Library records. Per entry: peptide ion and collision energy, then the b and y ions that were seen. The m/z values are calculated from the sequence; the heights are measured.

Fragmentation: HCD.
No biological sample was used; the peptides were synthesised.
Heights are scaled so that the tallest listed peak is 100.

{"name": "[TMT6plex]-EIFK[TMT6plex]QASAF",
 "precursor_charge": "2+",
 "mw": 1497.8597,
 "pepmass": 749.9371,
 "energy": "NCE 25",
 "peaks": [[237.123, 1, "y2"], [359.213, 19, "b1"], [472.297, 13, "b2"], [488.815, 11, "b4 2+"], [523.251, 1, "y5"], [552.845, 24, "b5 2+"], [588.363, 50, "b6 2+"], [619.365, 6, "b3"], [631.879, 65, "b7 2+"], [667.398, 100, "b8 2+"], [880.509, 6, "y6"], [976.623, 2, "b4"], [1027.577, 9, "y7"], [1140.661, 6, "y8"]]}

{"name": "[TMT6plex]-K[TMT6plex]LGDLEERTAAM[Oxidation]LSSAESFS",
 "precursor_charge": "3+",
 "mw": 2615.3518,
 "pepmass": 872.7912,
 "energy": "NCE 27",
 "peaks": [[253.118, 87, "y2"], [340.150, 23, "y3"], [436.784, 77, "b4 2+"], [469.193, 13, "y4"], [493.326, 3, "b5 2+"], [540.230, 10, "y5"], [557.847, 23, "b6 2+"], [622.369, 10, "b7 2+"], [627.262, 7, "y6"], [700.419, 7, "b8 2+"], [714.294, 7, "y7"], [750.943, 3, "b9 2+"], [786.461, 20, "b10 2+"], [821.980, 27, "b11 2+"], [827.378, 3, "y8"], [895.498, 30, "b12 2+"], [952.040, 37, "b13 2+"], [995.556, 40, "b14 2+"], [1039.072, 33, "b15 2+"], [1074.590, 50, "b16 2+"], [1139.112, 100, "b17 2+"], [1182.628, 83, "b18 2+"], [1256.162, 3, "b19 2+"]]}

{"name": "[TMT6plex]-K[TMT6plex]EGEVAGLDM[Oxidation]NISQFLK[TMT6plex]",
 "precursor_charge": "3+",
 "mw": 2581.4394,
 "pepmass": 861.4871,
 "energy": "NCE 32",
 "peaks": [[294.218, 2, "b1 2+"], [358.739, 6, "b2 2+"], [376.276, 58, "y1"], [387.250, 3, "b3 2+"], [451.771, 36, "b4 2+"], [489.360, 39, "y2"], [501.305, 24, "b5 2+"], [536.824, 26, "b6 2+"], [565.335, 46, "b7 2+"], [587.428, 7, "b1"], [621.877, 17, "b8 2+"], [636.428, 42, "y3"], [679.390, 100, "b9 2+"], [716.471, 6, "b2"], [752.908, 16, "b10 2+"], [755.910, 3, "y11 2+"], [764.487, 21, "y4"], [773.492, 3, "b3"], [809.929, 25, "b11 2+"], [851.519, 79, "y5"], [866.471, 5, "b12 2+"], [902.535, 20, "b4"], [909.987, 3, "b13 2+"], [964.603, 10, "y6"], [1001.603, 14, "b5"], [1072.640, 14, "b6"], [1078.646, 8, "y7"], [1129.662, 13, "b7"], [1225.681, 1, "y8"], [1242.746, 7, "b8"], [1340.708, 1, "y9"], [1357.773, 12, "b9"]]}

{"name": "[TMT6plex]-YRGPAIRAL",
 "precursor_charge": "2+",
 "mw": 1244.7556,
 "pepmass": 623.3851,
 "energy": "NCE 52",
 "peaks": [[132.102, 52, "y1"], [203.139, 28, "y2"], [352.208, 24, "b4 2+"], [359.240, 40, "y3"], [387.727, 44, "b5 2+"], [393.234, 100, "b1"], [444.269, 16, "b6 2+"], [472.324, 16, "y4"], [522.319, 20, "b7 2+"], [549.335, 48, "b2"], [606.356, 20, "b3"], [640.414, 20, "y6"], [697.436, 56, "y7"], [703.409, 28, "b4"], [774.446, 36, "b5"], [887.530, 52, "b6"]]}

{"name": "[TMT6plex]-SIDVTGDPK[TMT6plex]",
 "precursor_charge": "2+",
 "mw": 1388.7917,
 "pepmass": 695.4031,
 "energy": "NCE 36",
 "peaks": [[317.202, 8, "b1"], [376.276, 3, "y1"], [430.286, 5, "b2"], [473.328, 100, "y2"], [545.313, 24, "b3"], [644.382, 6, "b4"], [645.377, 3, "y4"], [745.429, 4, "b5"], [746.425, 4, "y5"], [802.451, 2, "b6"], [845.493, 6, "y6"], [917.478, 52, "b7"], [960.520, 2, "y7"], [1073.604, 1, "y8"]]}

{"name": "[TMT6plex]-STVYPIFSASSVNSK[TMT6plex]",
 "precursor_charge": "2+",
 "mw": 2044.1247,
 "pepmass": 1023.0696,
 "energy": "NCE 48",
 "peaks": [[317.202, 57, "b1"], [376.276, 14, "y1"], [418.250, 100, "b2"], [463.308, 11, "y2"], [517.318, 43, "b3"], [577.351, 9, "y3"], [676.419, 2, "y4"], [680.382, 19, "b4"], [763.451, 2, "y5"], [777.434, 2, "b5"], [850.483, 2, "y6"], [890.518, 2, "b6"]]}

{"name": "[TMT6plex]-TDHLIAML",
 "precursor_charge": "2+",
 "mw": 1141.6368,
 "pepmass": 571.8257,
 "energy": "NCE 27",
 "peaks": [[263.142, 7, "y2"], [334.180, 3, "y3"], [348.698, 31, "b4 2+"], [405.240, 32, "b5 2+"], [440.758, 100, "b6 2+"], [446.245, 1, "b2"], [447.264, 1, "y4"], [506.278, 13, "b7 2+"], [583.304, 9, "b3"], [696.388, 9, "b4"], [809.472, 8, "b5"], [880.509, 6, "b6"]]}

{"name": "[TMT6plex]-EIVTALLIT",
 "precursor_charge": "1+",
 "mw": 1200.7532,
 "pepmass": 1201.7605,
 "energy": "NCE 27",
 "peaks": [[359.213, 3, "b1"], [472.297, 7, "b2"], [571.365, 15, "b3"], [672.413, 13, "b4"], [743.450, 33, "b5"], [856.534, 69, "b6"], [969.618, 100, "b7"], [1082.702, 69, "b8"]]}